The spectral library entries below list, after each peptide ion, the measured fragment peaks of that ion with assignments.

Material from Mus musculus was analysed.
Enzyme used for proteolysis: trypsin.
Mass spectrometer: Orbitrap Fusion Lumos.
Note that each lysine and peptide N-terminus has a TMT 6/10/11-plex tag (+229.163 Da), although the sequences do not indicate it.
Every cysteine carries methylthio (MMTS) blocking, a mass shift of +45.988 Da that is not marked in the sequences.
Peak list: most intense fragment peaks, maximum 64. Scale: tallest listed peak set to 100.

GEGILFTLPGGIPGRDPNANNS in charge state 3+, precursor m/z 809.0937
(120.0806, 34) "immonium F"
(155.0813, 12) "int PG"
(178.3242, 10)
(212.1027, 46) "int PN"
(220.0925, 4) "y2"
(229.0929, 3) "int NN"
(230.1700, 5) "tag ion"
(231.1126, 20) "int FT-H2O"
(249.1232, 3) "int FT"
(294.1559, 3)
(297.1921, 39)
(311.1826, 4) "int PGR"
(325.1872, 13) "int LPGG"
(344.1969, 13)
(350.2155, 4)
(409.1829, 8)
(416.2342, 8) "b2"
(426.2096, 13) "int PGRD"
(465.2682, 10)
(473.2557, 18) "b3"
(474.2735, 7)
(512.7256, 3) "y10-NH3++"
(521.2389, 4) "y10++"
(558.3447, 20) "a4"
(586.3397, 87) "b4"
(616.2685, 5) "y6"
(635.3627, 3)
(671.4293, 7) "a5"
(699.4238, 100) "b5"
(708.3414, 3)
(750.3892, 16)
(818.4978, 7) "a6"
(822.3853, 6)
(846.4920, 43) "b6"
(903.5137, 10)
(905.5089, 3) "b16++"
(906.0083, 4) "b16++ 13C"
(919.5441, 6) "a7"
(929.5292, 61) "b7-H2O"
(936.4277, 6)
(937.4177, 6)
(944.4190, 3) "y9"
(947.5396, 49) "b7"
(1004.5270, 3)
(1007.4215, 3)
(1011.5549, 4)
(1016.5980, 3)
(1023.4592, 4) "y10-H2O"
(1024.4449, 18) "y10-NH3"
(1032.6289, 6) "a8"
(1033.0769, 4)
(1041.4701, 92) "y10"
(1042.6119, 14) "b8-H2O"
(1060.6237, 23) "b8"
(1104.0959, 3)
(1146.5645, 4)
(1211.5752, 4) "y12"
(1261.5969, 4)
(1268.5968, 9) "y13"
(1271.7184, 5) "b11"
(1331.6079, 3)
(1347.6405, 3) "y14-H2O"
(1348.6273, 12) "y14-NH3"
(1365.6489, 70) "y14"
Reliability: 0.99

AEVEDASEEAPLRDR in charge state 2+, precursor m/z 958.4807
(175.1183, 36) "y1"
(178.3233, 41)
(230.1695, 29) "tag ion"
(273.2115, 10) "a1"
(290.1451, 7) "y2"
(301.2067, 15) "b1"
(350.2181, 5)
(402.2541, 9) "a2"
(430.2488, 34) "b2"
(465.2443, 5)
(501.3224, 5) "a3"
(529.3172, 18) "b3"
(553.3081, 6)
(572.2900, 7) "y10++"
(630.3646, 5) "a4"
(639.3569, 4) "y5-NH3"
(656.3842, 5) "y5"
(658.3599, 14) "b4"
(682.3511, 4)
(701.4013, 4)
(709.4096, 7) "y6-H2O"
(710.3926, 6) "y6-NH3"
(727.4198, 11) "y6"
(743.8602, 5) "y13++"
(773.3868, 61) "b5"
(813.9107, 7) "b13++"
(822.4223, 4)
(822.9155, 5)
(835.4316, 17)
(844.4235, 10) "b6"
(856.4620, 6) "y7"
(862.4191, 4) "b14-H2O++"
(871.4244, 93) "b14++"
(879.9266, 6)
(880.4291, 38)
(909.5129, 11)
(913.4507, 4) "b7-H2O"
(919.4587, 12)
(928.4642, 54)
(931.4572, 10) "b7"
(937.4688, 28)
(940.4684, 8)
(940.9620, 18)
(949.4749, 100) "prec-H2O++"
(969.4620, 17)
(987.4748, 7)
(1060.4974, 15) "b8"
(1083.5386, 10)
(1101.5538, 6)
(1125.5647, 9) "y10-H2O"
(1126.5472, 12) "y10-NH3"
(1143.5754, 23) "y10"
(1161.5464, 4) "a9"
(1189.5400, 23) "b9"
(1240.5940, 4) "y11-H2O"
(1241.5721, 4) "y11-NH3"
(1242.5670, 4) "b10-H2O"
(1258.6038, 7) "y11"
(1260.5771, 18) "b10"
(1468.7018, 4) "y13-H2O"
(1584.7059, 4)
(1697.7903, 4)
(1740.8088, 6)
(1741.8373, 25) "b14"
Reliability: 0.99